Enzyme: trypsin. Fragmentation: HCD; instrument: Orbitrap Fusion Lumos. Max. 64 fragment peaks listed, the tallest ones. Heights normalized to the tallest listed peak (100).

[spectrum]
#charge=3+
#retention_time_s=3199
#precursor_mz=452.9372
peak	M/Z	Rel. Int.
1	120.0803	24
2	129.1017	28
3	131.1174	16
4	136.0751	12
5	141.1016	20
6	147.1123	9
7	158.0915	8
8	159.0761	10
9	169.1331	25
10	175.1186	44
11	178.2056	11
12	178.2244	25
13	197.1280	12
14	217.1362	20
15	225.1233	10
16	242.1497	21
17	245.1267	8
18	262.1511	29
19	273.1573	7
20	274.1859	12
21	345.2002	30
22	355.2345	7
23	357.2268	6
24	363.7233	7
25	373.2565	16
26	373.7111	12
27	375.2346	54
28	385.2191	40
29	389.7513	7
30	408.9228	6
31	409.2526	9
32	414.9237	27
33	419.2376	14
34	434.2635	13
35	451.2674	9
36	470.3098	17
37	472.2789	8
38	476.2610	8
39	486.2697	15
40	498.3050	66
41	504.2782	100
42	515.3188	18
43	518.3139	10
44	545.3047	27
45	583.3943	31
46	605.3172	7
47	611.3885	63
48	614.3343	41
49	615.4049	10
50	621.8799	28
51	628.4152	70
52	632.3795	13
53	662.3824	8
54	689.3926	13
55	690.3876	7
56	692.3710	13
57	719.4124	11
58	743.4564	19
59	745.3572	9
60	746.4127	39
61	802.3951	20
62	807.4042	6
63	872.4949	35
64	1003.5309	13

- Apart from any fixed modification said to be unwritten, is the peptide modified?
  Yes, modified as follows: a diglycine remnant of ubiquitin on K6.

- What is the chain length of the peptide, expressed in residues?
  The peptide is 10 residues long.

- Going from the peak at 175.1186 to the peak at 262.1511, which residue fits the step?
  The observed gap, 87.0325, agrees with the residue mass of serine (S), 87.0320.

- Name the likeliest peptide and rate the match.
  RVELLK(+114.04)ELSR (0.99)

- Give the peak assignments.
  120.0803 b2-NH3²⁺, 158.0915 y1-NH3, 175.1186 y1, 245.1267 y2-NH3, 262.1511 y2, 357.2268 a3, 373.7111 y5²⁺, 375.2346 y3, 385.2191 b3, 470.3098 a4, 486.2697 y4-H2O, 498.3050 b4, 504.2782 y4, 583.3943 a5, 611.3885 b5, 746.4127 y5

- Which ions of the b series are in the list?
  b3, b4 and b5.

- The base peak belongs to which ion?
  m/z 504.2782 is assigned as y4, that is, the last 4 residues (ELSR), charge 1+.

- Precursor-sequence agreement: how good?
  Expected m/z 452.9368; deviation +0.9 ppm.